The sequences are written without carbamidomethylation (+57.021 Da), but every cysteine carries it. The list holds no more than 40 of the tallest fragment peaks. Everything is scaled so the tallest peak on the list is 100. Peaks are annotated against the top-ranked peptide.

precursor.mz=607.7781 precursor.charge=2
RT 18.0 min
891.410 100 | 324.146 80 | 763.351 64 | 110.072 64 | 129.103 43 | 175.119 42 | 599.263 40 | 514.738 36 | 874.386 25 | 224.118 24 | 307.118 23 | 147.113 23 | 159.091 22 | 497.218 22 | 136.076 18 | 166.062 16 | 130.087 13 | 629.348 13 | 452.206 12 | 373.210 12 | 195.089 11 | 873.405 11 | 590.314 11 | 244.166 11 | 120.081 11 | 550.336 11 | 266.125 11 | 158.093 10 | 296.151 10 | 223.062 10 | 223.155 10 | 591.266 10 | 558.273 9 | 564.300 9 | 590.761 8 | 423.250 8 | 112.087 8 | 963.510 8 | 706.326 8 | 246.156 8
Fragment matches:
y1+ +R 175.12
y6+ 706.33
y7+ +G 763.35
y8+ +Q 891.41
y9++ +H 514.74
b2+ +WH 324.15
b3+ +Q 452.21
y1-NH3+ 158.09
y8-H2O+ 873.41
y8-NH3+ 874.39
b5-NH3+ 591.27
a2+ 296.15
precursor-NH3++ 599.26
int HQ 266.13
imm H 110.07
imm R-NH3 112.09
imm W 159.09
Peptide candidates:
  WHQGVNCASR (99%)
Mods: only the fixed ones; Elemental formula: C50H75N19O15S; Theoretical neutral mass: 1213.5411 Da; Precursor error: +0.5 ppm; Cleavages seen: 5 of 9; Organism: Homo sapiens; Neutral mass: 1213.542 Da; Order taken from the database: V5-S9

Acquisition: The sample analysed here came from Homo sapiens. The sample: material: liver tissue; method: LC-MS/MS, Q Exactive HF. Enzyme used for proteolysis: trypsin. Fragmentation = HCD.